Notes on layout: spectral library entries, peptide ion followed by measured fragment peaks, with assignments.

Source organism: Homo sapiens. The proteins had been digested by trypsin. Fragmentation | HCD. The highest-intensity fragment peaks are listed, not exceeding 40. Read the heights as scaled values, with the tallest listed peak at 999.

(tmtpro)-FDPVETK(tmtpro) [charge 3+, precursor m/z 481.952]
110.071  164
120.081  146 "imm F"
136.076  88
140.070  33
159.092  58
169.097  27
169.133  61
175.119  40
185.092  76 "int(DP-CO)"
196.060  26
213.087  26 "int(DP)"
227.748  35
230.171  57
276.688  25 "y2^2"
303.173  27
305.216  141 "cleaved tag"
323.199  29
332.686  95
388.290  36
418.300  60
424.289  53 "a1"
434.261  61
449.305  25
451.322  304 "y1"
452.285  183 "b1"
456.293  36
469.314  39
489.338  42
533.328  48
538.355  26
552.368  218 "y2"
567.311  999 "b2"
607.337  27
620.367  34
645.392  32
663.410  88
664.360  212 "b3"
681.411  187 "y3"
735.436  47 "a4"
763.430  65 "b4"
Conf.: near certain, 99%

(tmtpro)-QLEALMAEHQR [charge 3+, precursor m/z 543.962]
110.072  349 "imm H"
112.313  112
122.635  119
147.058  117
156.253  113
175.119  348 "y1"
183.836  117
198.456  136
227.751  304
243.288  133
260.857  110
268.772  133
272.171  142
287.020  128
303.178  203 "y2"
305.216  282 "cleaved tag"
308.562  123
335.203  112
338.204  156
405.280  112 "a1"
433.275  855 "b1"
435.416  130
440.236  482 "y3"
546.355  653 "b2"
569.276  144 "y4"
638.486  146
640.315  664 "y5"
675.403  803 "b3"
746.436  996 "b4"
771.355  999 "y6"
884.436  223 "y7"
955.474  171 "y8"
1236.487  122
1654.225  139
Conf.: near certain, 99%

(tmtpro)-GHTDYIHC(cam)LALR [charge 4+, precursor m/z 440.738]
110.071  999 "imm H"
116.016  20
136.076  151 "imm Y"
157.133  26 "int(LA-CO)"
158.092  36 "y1-NH3"
175.119  147 "y1"
185.128  22 "int(LA)"
217.082  27 "int(TD)"
236.154  124
246.127  47 "int(C(cam)L-CO)"
250.152  60 "b2^2"
251.103  26
271.176  40 "y2-NH3"
274.122  31 "int(C(cam)L)"
277.673  29
288.202  31 "y2"
298.096  21 "int(HC(cam))"
300.676  24 "b3^2"
305.216  22 "cleaved tag"
334.243  20 "a1"
336.176  20
342.214  25 "y3-NH3"
345.159  47 "int(C(cam)LA)"
349.184  100 "b4-H2O^2"
358.190  294 "b4^2"
359.240  124 "y3"
362.238  167 "b1"
385.211  65 "y6^2"
416.718  42
425.724  98
430.716  42 "b5-H2O^2"
472.324  132 "y4"
499.297  31 "b2"
632.354  226 "y5"
715.370  45 "b4"
769.412  110 "y6"
785.425  45
878.433  33 "b5"
882.498  21 "y7"
991.521  25 "b6"
Conf.: near certain, 99%

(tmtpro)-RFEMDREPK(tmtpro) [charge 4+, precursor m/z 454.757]
110.071  999
112.087  132 "imm R-NH3"
115.052  84
120.081  241 "imm F"
136.076  142
158.092  100
175.119  332
230.171  102
231.163  96 "b1^2"
287.162  191
305.216  367 "cleaved tag"
323.227  174
380.538  100 "b6^3"
388.291  165
419.260  241
436.259  138
451.321  612 "y1"
461.906  298
492.249  223 "b5^2"
532.339  260
540.297  112 "y6^2"
546.953  112
548.375  229 "y2"
552.294  205
552.628  293
561.789  156 "b6-NH3^2"
563.312  86
573.317  91
582.307  156
601.796  139
626.310  102 "b7-NH3^2"
645.424  90
719.360  113
747.373  217
748.869  160
750.384  82
751.385  98
753.392  160
781.344  87
823.358  96
Conf.: near certain, 99%

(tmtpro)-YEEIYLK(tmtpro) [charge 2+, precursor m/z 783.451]
110.071  68
120.081  132
136.076  59 "imm Y"
172.072  68
175.119  79
230.172  137
233.183  95
271.140  53
287.099  85
305.216  155 "cleaved tag"
306.145  80
341.146  56
400.183  74
420.242  72
451.322  348 "y1"
454.228  54
468.280  84 "b1"
552.370  90
562.353  58
564.406  69 "y2"
597.328  54 "b2"
649.421  999
726.365  199 "b3"
727.474  102 "y3"
751.460  87
751.945  65
762.506  153
810.469  70
839.448  144 "b4"
978.561  55
1002.513  112 "b5"
1067.639  58
1098.635  54 "y6"
1115.600  58 "b6"
1340.763  56
1404.772  83
1405.768  137
1408.769  51
1409.771  53
1410.775  65
Conf.: very likely, 90%